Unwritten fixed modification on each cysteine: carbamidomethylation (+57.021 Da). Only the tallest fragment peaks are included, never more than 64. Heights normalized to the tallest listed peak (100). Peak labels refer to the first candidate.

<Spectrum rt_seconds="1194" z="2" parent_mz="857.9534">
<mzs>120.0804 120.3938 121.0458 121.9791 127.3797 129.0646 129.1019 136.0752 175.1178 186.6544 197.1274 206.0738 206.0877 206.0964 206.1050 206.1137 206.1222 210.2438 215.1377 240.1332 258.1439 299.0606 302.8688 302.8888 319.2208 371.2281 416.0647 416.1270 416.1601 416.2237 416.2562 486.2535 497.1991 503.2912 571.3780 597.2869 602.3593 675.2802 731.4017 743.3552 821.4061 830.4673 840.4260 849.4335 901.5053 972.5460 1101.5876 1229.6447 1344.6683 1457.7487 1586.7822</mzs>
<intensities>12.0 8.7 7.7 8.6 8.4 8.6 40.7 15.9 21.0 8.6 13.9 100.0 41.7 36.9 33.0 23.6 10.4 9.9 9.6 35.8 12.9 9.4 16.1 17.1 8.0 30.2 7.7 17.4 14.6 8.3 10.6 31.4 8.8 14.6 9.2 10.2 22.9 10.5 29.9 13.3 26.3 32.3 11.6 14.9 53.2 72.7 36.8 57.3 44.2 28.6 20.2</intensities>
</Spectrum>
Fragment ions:
175.1178	y_1
416.2562	y_3
503.2912	y_4
602.3593	y_5
731.4017	y_6
830.4673	y_7
901.5053	y_8
972.5460	y_9
1101.5876	y_10
1229.6447	y_11
1344.6683	y_12
1457.7487	y_13
1586.7822	y_14
258.1439	b_2
371.2281	b_3
486.2535	b_4
743.3552	b_6
240.1332	b_2-H2O
597.2869	b_5-NH3
849.4335	precursor-NH3(2+)
What it could be:
1. KEIDQEAAVEVSQLR: 99%
PTMs: none; Formula: C72H123N21O27; Precursor error: +1.5 ppm; Bonds covered: 13 of 14; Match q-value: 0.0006; Protein: Cytochrome b-c1 complex subunit Rieske, mitochondrial (Uqcrfs1, Q9CR68); Residues: 182-196; Taxon: Mus musculus; Precursor neutral mass: 1713.892 Da

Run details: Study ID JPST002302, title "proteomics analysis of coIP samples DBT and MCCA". Sample organism: Mus musculus. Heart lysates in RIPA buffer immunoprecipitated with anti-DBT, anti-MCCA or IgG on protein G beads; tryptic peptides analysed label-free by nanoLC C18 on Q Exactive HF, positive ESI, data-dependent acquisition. Experimental condition: genotype: wild type; treatment: anti-MCCA antibody pull-down. The peptides result from digestion with trypsin. Fragment ions were generated by HCD.